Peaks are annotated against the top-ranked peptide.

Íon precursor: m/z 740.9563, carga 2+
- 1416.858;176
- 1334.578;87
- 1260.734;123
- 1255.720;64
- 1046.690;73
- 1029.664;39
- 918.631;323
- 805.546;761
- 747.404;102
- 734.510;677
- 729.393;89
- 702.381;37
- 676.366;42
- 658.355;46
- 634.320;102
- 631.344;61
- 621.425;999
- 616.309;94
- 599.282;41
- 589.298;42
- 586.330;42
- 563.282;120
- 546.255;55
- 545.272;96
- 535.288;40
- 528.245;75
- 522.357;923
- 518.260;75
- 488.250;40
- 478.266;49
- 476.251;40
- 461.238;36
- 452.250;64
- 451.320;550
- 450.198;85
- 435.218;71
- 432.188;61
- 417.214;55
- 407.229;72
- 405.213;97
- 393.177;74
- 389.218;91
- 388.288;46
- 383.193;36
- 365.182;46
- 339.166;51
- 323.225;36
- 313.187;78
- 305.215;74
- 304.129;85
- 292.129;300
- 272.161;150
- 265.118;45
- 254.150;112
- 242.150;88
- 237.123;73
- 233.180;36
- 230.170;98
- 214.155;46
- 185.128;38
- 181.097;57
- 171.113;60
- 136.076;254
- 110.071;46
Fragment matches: 136.08 is immonium Y, 171.11 is b_2, 185.13 is int LA, 214.16 is int QL-CO, 237.12 is int TY-CO, 242.15 is int QL, 254.15 is b_3-H2O, 265.12 is int TY, 272.16 is b_3, 292.13 is int YQ, 305.22 is intact tag, 313.19 is int QLA, 393.18 is int TYQ, 405.21 is int YQL, 417.21 is b_4-H2O, 450.20 is int GTYQ, 451.32 is y_1, 476.25 is int YQLA, 522.36 is y_2, 535.29 is a_5, 545.27 is b_5-H2O, 546.26 is b_5-NH3, 563.28 is b_5, 621.43 is y_3, 658.36 is b_6-H2O, 676.37 is b_6, 729.39 is b_7-H2O, 734.51 is y_4, 747.40 is b_7, 805.55 is y_5, 918.63 is y_6, 1029.66 is y_7-NH3, 1046.69 is y_7
Peptide: IGTYQLAIVAK(+304.21)
Match confidence: 99%
Modified residues: a TMTpro tag on K11
Chemical formula: C63[13C]7H118N14[15N]2O18
Error: -0.3 ppm
Intensity explained: 76%
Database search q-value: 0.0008
Residues the ladder does not order: I1-G2

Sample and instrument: The sample under study is from Rattus norvegicus. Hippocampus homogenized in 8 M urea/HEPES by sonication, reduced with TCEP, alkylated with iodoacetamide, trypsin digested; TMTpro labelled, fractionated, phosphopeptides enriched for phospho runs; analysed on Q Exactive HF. Sample conditions: material: hippocampus; time: young adult (8 weeks old at start); tmt mix: ethanol gavage and water gavage rats; fraction: 9. Proteolysis: trypsin. Measured on Q Exactive HF.